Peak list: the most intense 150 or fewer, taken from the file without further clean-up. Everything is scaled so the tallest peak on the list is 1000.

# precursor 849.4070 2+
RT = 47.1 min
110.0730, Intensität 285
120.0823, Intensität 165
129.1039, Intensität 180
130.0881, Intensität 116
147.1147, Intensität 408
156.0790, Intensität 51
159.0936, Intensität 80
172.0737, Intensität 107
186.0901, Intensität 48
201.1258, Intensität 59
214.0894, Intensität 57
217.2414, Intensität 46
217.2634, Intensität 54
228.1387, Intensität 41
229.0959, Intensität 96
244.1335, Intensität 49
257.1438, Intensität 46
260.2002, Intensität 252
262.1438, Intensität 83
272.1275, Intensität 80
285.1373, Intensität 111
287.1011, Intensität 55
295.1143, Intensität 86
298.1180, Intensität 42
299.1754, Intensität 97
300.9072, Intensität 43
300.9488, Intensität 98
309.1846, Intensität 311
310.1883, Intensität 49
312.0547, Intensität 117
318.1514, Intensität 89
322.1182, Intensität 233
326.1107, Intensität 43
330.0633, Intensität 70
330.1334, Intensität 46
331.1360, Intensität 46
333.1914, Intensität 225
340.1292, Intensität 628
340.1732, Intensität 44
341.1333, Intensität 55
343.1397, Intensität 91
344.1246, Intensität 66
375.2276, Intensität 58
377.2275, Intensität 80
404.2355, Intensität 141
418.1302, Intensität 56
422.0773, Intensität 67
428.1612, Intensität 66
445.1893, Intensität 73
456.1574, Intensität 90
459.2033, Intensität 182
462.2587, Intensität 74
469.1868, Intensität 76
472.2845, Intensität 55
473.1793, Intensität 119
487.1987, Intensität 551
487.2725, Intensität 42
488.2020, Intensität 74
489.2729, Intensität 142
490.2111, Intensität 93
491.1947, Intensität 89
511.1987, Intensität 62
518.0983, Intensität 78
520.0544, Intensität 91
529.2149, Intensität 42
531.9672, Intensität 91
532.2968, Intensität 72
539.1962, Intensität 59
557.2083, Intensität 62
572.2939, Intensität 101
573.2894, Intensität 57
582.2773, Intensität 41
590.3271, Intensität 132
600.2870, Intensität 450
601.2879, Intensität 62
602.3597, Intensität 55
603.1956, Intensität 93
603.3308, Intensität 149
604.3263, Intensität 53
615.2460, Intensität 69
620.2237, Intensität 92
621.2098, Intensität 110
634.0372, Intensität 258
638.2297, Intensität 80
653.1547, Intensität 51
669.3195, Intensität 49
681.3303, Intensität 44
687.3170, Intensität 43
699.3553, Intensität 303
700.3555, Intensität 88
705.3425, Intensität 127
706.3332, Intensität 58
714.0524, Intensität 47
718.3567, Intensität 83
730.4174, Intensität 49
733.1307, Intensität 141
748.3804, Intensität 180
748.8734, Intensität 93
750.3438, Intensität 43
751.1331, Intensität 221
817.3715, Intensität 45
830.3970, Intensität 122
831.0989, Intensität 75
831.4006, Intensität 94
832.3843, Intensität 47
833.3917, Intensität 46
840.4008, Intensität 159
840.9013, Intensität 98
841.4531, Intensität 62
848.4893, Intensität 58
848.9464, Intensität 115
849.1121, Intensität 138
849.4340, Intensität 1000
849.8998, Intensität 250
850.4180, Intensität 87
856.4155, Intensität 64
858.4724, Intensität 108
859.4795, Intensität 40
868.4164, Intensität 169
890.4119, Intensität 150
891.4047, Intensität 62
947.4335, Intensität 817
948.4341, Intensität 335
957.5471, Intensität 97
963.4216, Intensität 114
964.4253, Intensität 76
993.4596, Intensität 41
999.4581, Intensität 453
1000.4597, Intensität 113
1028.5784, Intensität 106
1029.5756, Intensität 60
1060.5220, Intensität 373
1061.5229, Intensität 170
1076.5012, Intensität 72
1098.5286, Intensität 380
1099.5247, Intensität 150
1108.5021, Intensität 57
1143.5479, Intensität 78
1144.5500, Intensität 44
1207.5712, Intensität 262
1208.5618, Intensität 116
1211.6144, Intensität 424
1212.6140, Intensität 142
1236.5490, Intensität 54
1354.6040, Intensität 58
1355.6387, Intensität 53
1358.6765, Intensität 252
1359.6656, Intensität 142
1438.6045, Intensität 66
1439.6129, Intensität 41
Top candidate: SDHFLVMYDQSDIK (0.99)
Formula: C75H112N18O25S | Share of listed intensity explained: 41% | Cleavages seen: 12 of 13 | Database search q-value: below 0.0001
Peak identities: 110.0730 imm H, 120.0823 imm F, 129.1039 y1-H2O, 130.0881 y1-NH3, 147.1147 y1, 257.1438 internal-HF-CO, 260.2002 y2, 285.1373 internal-HF, 295.1143 internal-MY, 322.1182 b3-H2O, 340.1292 b3, 341.1333 b3 13C, 375.2276 y3, 459.2033 a4, 462.2587 y4, 469.1868 b4-H2O, 487.1987 b4, 488.2020 b4 13C, 572.2939 a5, 573.2894 y5-NH3, 582.2773 b5-H2O, 590.3271 y5, 600.2870 b5, 601.2879 b5 13C, 699.3553 b6, 700.3555 b6 13C, 748.3804 y12++, 830.3970 b7, 831.4006 b7 13C, 840.4008 parent-H2O++, 840.9013 parent-H2O++ 13C, 868.4164 y7, 993.4596 b8, 999.4581 y8, 1000.4597 y8 13C, 1098.5286 y9, 1099.5247 y9 13C, 1208.5618 a10, 1211.6144 y10, 1212.6140 y10 13C, 1236.5490 b10, 1358.6765 y11, 1438.6045 b12, 1439.6129 b12 13C
Likely also present: NGGNFM[+15.9949]IGGDDAQAWK (2+), giving 172.0737 b2, 229.0959 b3, 343.1397 b4, 404.2355 y3, 490.2111 b5, 532.2968 y4, 603.3308 y5, 718.3567 y6, 833.3917 y7, 890.4119 y8, 947.4335 y9, 1060.5220 y10

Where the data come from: Sample conditions: material: bacterial cells; medium: meat simulation medium; time: exponential growth phase. Proteolytic enzyme: trypsin. Instrument: Q Exactive HF-X (fragmentation by HCD).